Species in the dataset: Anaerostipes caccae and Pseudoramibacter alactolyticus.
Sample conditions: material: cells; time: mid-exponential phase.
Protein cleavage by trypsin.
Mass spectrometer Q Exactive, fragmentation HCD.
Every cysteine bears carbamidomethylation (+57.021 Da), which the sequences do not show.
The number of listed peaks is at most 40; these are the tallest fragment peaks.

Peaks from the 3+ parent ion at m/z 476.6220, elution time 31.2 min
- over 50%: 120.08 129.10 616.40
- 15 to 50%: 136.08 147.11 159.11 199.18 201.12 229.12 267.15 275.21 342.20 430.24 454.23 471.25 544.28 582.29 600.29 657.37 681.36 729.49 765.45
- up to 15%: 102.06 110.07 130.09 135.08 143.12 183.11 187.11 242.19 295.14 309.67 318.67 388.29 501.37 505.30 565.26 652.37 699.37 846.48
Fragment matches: 147.11 y1 +K, 275.21 y2 +K, 388.29 y3 +I, 501.37 y4 +L, 616.40 y5 +D, 729.49 y6 +I, 229.12 b2 +EV, 600.29 b5 +KDQ, 699.37 b6 +V, 129.10 y1-H2O, 130.09 y1-NH3, 454.23 b4-H2O, 582.29 b5-H2O, 681.36 b6-H2O, 102.06 a1, 201.12 a2, 242.19 internal IK, 342.20 internal IDL, 471.25 internal VKDQ
Top candidate: EVKDQVIDLIKK (confidence 99%)
Precursor mass error: +3.2 ppm
Share of listed intensity explained: 58%
Cleavages seen: 8 of 11
Protein: Trans-2-enoyl-CoA reductase [NADH] (fabV, B0MCC2)
Order not fixed by the main ion series: E1-V2, K3-Q5